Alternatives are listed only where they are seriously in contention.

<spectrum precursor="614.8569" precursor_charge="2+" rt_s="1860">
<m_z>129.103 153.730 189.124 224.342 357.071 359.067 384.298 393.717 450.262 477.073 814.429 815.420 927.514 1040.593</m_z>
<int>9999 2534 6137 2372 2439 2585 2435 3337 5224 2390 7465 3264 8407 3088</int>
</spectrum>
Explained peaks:
- 189.124: y2
- 814.429: b8
- 927.514: b9
- 1040.593: b10
Rank 1: IKAVGGQC(cam)ILVA [0.90]
Modified residues: carbamidomethylation on C8
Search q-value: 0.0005
Residues whose order the peaks leave open: I1-C8, V11-A12

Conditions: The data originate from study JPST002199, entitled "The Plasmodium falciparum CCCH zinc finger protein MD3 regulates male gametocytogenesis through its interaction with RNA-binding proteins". Sample conditions: organism: Plasmodium falciparum. Peptides were generated by digestion with trypsin. Fragmented using HCD.